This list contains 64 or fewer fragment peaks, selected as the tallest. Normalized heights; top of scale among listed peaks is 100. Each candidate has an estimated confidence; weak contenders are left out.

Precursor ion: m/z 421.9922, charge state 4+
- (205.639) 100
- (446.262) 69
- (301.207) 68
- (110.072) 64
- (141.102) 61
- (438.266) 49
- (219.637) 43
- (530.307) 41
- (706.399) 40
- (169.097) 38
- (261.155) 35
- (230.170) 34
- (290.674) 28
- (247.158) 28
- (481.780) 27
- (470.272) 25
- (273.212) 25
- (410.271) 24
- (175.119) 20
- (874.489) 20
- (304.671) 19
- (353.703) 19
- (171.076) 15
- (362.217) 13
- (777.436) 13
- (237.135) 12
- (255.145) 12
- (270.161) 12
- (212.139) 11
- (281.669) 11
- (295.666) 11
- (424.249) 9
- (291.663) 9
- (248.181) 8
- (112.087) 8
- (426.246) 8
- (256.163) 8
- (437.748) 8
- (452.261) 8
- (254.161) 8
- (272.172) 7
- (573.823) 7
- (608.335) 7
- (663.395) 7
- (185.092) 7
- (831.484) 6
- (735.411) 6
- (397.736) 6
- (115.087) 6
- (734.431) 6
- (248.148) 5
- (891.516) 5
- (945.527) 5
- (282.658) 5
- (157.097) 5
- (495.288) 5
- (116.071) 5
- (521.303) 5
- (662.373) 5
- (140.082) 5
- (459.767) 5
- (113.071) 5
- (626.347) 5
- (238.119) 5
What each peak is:
y1: 175.119
y2: 272.172
y4: 470.272
y6++: 362.217
y7++: 397.736
y8: 891.516
y8++: 446.262
y9++: 481.780
y10++: 530.307
y11++: 573.823
b1: 301.207
b2: 438.266
b2++: 219.637
b3++: 270.161
b4: 626.347
y2-H2O: 254.161
y2-NH3: 255.145
y4-H2O: 452.261
y6-NH3: 706.399
y6-NH3++: 353.703
y7-NH3: 777.436
y8-NH3: 874.489
y8-NH3++: 437.748
y9-NH3: 945.527
b3-H2O: 521.303
b3-H2O++: 261.155
b4-H2O++: 304.671
a1: 273.212
a2: 410.271
internal PA-CO: 141.102
internal SP-CO: 157.097
internal PA: 169.097
internal SP: 185.092
immonium H: 110.072
immonium R-NH3: 112.087
cleaved tag: 230.170
Putative IDs:
  [+229.1629]-AHTSPAPAPRPTPR, 99%
Modified residues: a TMT 6/10/11-plex tag on the N-terminus | Chemical formula: C71[13C]4H122N23[15N]O20 | Source protein: Arf-GAP with Rho-GAP domain, ANK repeat and PH domain-containing protein 1 (ARAP1, Q96P48) | Taxon: Homo sapiens | Neutral mass: 1683.940 Da | Order taken from the database: P9-R10, P11-T12

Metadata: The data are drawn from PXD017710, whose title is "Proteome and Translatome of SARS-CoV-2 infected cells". The sample was taken from Homo sapiens. Recorded for this sample: run type: fraction series; material: cells; fraction: 8. The protease here was trypsin. Instrument: Q Exactive HF; fragmentation: HCD.